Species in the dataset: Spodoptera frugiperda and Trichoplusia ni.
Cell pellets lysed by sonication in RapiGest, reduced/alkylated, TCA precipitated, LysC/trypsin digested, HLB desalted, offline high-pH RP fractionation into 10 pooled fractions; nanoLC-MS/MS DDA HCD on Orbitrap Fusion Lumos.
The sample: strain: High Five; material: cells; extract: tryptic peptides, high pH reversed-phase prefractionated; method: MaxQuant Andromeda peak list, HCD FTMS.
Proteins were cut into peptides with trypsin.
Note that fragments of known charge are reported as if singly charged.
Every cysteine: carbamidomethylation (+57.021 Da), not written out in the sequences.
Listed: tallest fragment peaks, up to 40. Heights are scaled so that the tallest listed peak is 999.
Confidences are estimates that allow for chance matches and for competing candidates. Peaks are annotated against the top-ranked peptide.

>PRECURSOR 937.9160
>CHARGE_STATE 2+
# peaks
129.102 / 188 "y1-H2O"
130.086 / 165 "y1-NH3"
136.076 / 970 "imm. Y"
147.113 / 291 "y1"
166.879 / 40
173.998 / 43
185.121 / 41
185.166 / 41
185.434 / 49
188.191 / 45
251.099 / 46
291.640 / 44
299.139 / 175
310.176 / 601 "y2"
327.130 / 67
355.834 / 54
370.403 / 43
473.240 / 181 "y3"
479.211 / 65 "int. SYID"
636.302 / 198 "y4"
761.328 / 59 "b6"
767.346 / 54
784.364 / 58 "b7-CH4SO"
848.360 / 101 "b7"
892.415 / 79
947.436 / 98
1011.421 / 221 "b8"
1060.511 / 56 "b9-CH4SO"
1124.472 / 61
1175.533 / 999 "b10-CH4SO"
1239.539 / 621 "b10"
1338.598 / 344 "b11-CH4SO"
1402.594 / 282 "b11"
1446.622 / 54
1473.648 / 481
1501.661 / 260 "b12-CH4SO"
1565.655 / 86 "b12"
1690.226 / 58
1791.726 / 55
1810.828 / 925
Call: M[Oxidation]RDENVSYIDYYYK (very high, 99%)
Theoretical neutral mass: 1873.8193 Da | Explained intensity: 69% | Cleavages seen: 7 of 13 | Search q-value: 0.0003 | From protein: Piwi-like protein Siwi (LOC113497222, A0A7E5VWI4) | Measured neutral mass: 1873.817 Da